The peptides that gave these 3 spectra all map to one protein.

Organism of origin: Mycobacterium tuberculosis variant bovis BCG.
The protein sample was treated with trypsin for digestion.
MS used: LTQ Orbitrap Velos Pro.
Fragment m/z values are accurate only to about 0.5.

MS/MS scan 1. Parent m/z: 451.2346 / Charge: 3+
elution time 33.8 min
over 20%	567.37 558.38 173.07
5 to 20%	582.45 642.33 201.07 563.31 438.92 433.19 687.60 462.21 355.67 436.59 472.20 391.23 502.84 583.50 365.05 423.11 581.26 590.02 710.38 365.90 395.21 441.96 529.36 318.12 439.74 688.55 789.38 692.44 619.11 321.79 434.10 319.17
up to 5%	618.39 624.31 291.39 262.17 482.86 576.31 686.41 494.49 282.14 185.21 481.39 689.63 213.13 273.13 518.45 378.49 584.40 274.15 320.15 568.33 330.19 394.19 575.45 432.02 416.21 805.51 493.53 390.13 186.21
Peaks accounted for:
a2	173.07
b2	201.07
y2	262.17
b3	330.19
y6^2	355.67
y3	391.23
b7^2	395.21
y8-H2O^2	438.92
y4	462.21
b9-H2O^2	472.20
y9-H2O^2	502.84
b5	529.36
y5	563.31
y10-H2O^2	567.37
y10^2	576.31
b6	642.33
y6	710.38
b7	789.38
Peptide: SLEQALFTAESR (99%)

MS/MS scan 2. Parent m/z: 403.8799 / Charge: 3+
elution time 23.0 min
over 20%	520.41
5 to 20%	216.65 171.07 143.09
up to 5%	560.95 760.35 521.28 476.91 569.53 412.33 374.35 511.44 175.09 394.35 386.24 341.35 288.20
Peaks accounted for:
a2	143.09
b2	171.07
y3^2	216.65
y8^2	520.41
y9-H2O^2	560.95
b7-H2O	760.35
Peptide: AVSEYIDTRR (99%)

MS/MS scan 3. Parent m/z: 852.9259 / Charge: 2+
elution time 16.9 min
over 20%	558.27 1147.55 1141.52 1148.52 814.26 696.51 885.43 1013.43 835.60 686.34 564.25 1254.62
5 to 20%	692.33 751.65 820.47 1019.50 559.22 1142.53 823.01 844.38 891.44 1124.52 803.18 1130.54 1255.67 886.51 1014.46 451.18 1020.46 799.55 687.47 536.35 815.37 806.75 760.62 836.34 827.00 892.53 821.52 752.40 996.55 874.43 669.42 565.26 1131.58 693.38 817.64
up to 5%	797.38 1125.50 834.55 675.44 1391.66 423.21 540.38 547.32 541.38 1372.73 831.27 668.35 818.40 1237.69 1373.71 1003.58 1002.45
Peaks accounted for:
a4	423.21
b4	451.18
a5	536.35
b5-NH3	547.32
y5	558.27
y5 M+1	559.22
b5	564.25
b5 M+1	565.26
y6-H2O	668.35
b6-NH3	675.44
y6	686.34
y6 M+1	687.47
b6	692.33
b6 M+1	693.38
y12^2	696.51
y13^2	760.62
y7-NH3	797.38
y7	814.26
y7 M+1	815.37
y14^2	817.64
b7	820.47
b7 M+1	821.52
b8-NH3	874.43
y8	885.43
y8 M+1	886.51
b8	891.44
b8 M+1	892.53
y9-NH3	996.55
b9-NH3	1002.45
y9	1013.43
y9 M+1	1014.46
b9	1019.50
b9 M+1	1020.46
y10-NH3	1124.52
y10-NH3 M+1	1125.50
b10-NH3	1130.54
b10-NH3 M+1	1131.58
y10	1141.52
y10 M+1	1142.53
b10	1147.55
b10 M+1	1148.52
y11-NH3	1237.69
y11	1254.62
y11 M+1	1255.67
b12	1372.73
y12	1391.66
Peptide: ANQHLQQAQQPQTGR (99%)

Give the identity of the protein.
UPF0603 protein Rv2345 (Rv2345, P9WFJ5).

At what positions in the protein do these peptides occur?
ANQHLQQAQQPQTGR (445-459), SLEQALFTAESR (517-528), AVSEYIDTRR (531-540).

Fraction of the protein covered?
6%, that is 37 of 660 residues.